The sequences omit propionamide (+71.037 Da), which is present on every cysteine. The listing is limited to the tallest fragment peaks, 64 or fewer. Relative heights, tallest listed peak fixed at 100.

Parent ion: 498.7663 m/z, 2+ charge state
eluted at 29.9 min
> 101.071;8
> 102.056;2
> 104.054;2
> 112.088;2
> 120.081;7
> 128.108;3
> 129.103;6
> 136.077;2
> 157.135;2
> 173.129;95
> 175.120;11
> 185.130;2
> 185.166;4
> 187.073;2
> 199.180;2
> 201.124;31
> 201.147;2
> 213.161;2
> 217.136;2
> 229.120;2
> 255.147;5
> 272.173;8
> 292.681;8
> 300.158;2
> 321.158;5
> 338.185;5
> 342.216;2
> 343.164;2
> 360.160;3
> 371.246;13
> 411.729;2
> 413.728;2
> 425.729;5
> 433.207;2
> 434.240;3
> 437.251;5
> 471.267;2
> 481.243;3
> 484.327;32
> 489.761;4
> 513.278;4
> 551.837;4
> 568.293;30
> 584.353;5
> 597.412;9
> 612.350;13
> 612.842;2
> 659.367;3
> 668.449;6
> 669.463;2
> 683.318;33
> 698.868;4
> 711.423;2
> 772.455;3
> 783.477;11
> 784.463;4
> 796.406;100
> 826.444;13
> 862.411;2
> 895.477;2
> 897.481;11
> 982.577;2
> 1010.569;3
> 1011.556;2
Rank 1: TVLDMVYR (firm, 99%)
Calculated mass: 995.5110 Da; Bond coverage: 7 of 7; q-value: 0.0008; Source protein: Imidazole glycerol phosphate synthase subunit HisF (hisF, A0A1M6IUI9); Residues: 61-68; Order taken from the database: none
Fragment matches:
> 101.071;8 "unassigned"
> 102.056;2 "unassigned"
> 104.054;2 "imm. M"
> 112.088;2 "imm. R-17"
> 120.081;7 "unassigned"
> 128.108;3 "unassigned"
> 129.103;6 "unassigned"
> 136.077;2 "imm. Y"
> 157.135;2 "unassigned"
> 173.129;95 "a2"
> 175.120;11 "y1"
> 185.130;2 "unassigned"
> 185.166;4 "int VL-28"
> 187.073;2 "unassigned"
> 199.180;2 "unassigned"
> 201.124;31 "b2"
> 201.147;2 "unassigned"
> 213.161;2 "int VL"
> 217.136;2 "unassigned"
> 229.120;2 "int LD"
> 255.147;5 "unassigned"
> 272.173;8 "unassigned"
> 292.681;8 "unassigned"
> 300.158;2 "unassigned"
> 321.158;5 "y2-17"
> 338.185;5 "y2"
> 342.216;2 "unassigned"
> 343.164;2 "unassigned"
> 360.160;3 "int LDM"
> 371.246;13 "unassigned"
> 411.729;2 "unassigned"
> 413.728;2 "unassigned"
> 425.729;5 "unassigned"
> 433.207;2 "unassigned"
> 434.240;3 "unassigned"
> 437.251;5 "y3"
> 471.267;2 "unassigned"
> 481.243;3 "unassigned"
> 484.327;32 "unassigned"
> 489.761;4 "parent-18^2+"
> 513.278;4 "unassigned"
> 551.837;4 "unassigned"
> 568.293;30 "y4"
> 584.353;5 "unassigned"
> 597.412;9 "unassigned"
> 612.350;13 "unassigned"
> 612.842;2 "unassigned"
> 659.367;3 "unassigned"
> 668.449;6 "unassigned"
> 669.463;2 "unassigned"
> 683.318;33 "y5"
> 698.868;4 "unassigned"
> 711.423;2 "unassigned"
> 772.455;3 "unassigned"
> 783.477;11 "unassigned"
> 784.463;4 "unassigned"
> 796.406;100 "y6"
> 826.444;13 "unassigned"
> 862.411;2 "unassigned"
> 895.477;2 "y7"
> 897.481;11 "unassigned"
> 982.577;2 "unassigned"
> 1010.569;3 "unassigned"
> 1011.556;2 "unassigned"

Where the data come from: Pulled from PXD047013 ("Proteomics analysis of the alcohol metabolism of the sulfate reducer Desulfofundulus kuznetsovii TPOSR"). Sampled organism(s): Desulfofundulus sp. TPOSR. Sample conditions: strain: TPOSR (DSM 110707); genome: GCF_011393055.1; material: cells; treatment: lactate (20 mM) as electron donor; time: mid-exponential phase. Digestion: trypsin. Mass spectrometer Orbitrap Exploris 480, fragmentation HCD.